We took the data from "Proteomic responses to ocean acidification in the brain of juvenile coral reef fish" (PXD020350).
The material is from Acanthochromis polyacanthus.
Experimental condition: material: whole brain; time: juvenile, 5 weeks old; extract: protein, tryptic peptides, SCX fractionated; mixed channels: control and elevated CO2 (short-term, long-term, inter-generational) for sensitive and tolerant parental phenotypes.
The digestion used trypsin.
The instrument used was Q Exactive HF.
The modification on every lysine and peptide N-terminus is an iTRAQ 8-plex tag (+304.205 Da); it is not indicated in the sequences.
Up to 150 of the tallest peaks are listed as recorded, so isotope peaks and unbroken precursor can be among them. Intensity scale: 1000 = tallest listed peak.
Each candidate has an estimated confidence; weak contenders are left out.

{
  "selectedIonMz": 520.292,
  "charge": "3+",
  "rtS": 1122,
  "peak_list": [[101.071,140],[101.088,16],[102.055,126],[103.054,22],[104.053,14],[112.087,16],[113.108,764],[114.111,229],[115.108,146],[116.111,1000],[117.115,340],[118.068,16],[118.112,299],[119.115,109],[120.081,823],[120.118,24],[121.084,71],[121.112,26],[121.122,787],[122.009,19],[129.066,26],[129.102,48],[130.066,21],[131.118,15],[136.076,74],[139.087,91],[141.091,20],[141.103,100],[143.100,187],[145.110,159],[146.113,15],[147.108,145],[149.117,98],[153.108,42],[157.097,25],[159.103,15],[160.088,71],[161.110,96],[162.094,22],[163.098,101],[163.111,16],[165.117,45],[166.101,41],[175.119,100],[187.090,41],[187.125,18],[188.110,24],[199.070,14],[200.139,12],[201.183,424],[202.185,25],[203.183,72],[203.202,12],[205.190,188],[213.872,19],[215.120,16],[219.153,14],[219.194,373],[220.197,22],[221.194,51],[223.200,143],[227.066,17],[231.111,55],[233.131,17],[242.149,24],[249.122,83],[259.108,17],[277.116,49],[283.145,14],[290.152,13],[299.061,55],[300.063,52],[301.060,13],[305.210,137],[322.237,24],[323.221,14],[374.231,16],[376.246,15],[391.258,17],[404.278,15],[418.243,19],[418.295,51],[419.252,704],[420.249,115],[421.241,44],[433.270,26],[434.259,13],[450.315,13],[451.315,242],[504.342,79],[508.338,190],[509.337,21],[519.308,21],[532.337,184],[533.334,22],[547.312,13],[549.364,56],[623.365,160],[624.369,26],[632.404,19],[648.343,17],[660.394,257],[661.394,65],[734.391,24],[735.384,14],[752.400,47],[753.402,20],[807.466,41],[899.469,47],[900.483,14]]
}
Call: NLQFEDGK (confident)
Mods: only the fixed ones
Elemental formula: C55[13C]14H111N17[15N]2O21
Calculated mass: 1557.8612 Da
Cleavages seen: 7 of 7
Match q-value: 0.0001
Neutral mass: 1557.854 Da
Stretches of unproven order: none
Annotation:
101.071 → imm(Q)
102.055 → imm(E)
113.108 → reporter
114.111 → reporter
115.108 → reporter
116.111 → reporter
117.115 → reporter
118.112 → reporter
119.115 → reporter
120.118 → reporter
121.112 → reporter
121.122 → reporter
305.210 → cleaved tag
391.258 → a1
419.252 → b1
451.315 → y1
504.342 → a2
508.338 → y2
509.337 → y2+i
532.337 → b2
623.365 → y3
624.369 → y3+i
632.404 → a3
660.394 → b3
661.394 → b3+i
734.391 → y4-18
735.384 → y4-17
752.400 → y4
753.402 → y4+i
807.466 → b4
899.469 → y5